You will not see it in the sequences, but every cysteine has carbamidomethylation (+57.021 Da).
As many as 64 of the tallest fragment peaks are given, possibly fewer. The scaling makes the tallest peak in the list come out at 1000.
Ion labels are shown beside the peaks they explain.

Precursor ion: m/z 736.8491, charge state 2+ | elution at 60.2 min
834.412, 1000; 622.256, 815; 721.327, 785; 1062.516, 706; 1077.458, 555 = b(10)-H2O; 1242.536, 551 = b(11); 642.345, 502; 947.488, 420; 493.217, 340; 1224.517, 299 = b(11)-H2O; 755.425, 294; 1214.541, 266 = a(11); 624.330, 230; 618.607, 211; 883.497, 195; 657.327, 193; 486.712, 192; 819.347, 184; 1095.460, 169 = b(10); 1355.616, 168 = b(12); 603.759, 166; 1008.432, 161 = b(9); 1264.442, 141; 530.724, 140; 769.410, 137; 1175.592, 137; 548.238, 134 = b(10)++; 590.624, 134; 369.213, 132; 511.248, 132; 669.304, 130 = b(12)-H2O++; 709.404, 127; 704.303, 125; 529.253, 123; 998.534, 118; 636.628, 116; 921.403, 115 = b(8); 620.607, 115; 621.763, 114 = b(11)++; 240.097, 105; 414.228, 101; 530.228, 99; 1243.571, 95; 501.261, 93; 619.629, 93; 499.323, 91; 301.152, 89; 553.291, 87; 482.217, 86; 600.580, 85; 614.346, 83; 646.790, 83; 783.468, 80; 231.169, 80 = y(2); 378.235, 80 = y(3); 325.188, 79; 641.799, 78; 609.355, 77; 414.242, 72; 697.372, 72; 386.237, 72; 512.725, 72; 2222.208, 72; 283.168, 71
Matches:
#1 SDGEFRQTSSFLV [0.90]
Modified residues: none; Elemental formula: C64H97N17O23; Error: -7.2 ppm; From protein: Junctional adhesion molecule A (F11R, Q9XT56); Taxon: Bos taurus; Neutral mass: 1471.684 Da; Residues whose order the peaks leave open: S1-T8

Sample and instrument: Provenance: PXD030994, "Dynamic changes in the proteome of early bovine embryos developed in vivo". Sample source (organism): Bos taurus. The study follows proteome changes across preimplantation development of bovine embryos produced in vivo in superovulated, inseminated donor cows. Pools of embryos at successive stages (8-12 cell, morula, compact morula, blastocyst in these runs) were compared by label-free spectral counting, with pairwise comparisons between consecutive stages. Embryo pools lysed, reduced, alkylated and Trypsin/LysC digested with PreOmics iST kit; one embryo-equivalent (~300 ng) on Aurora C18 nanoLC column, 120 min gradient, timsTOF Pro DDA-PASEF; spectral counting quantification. Proteins were subjected to digestion with trypsin. The mass spectrometer was timsTOF Pro.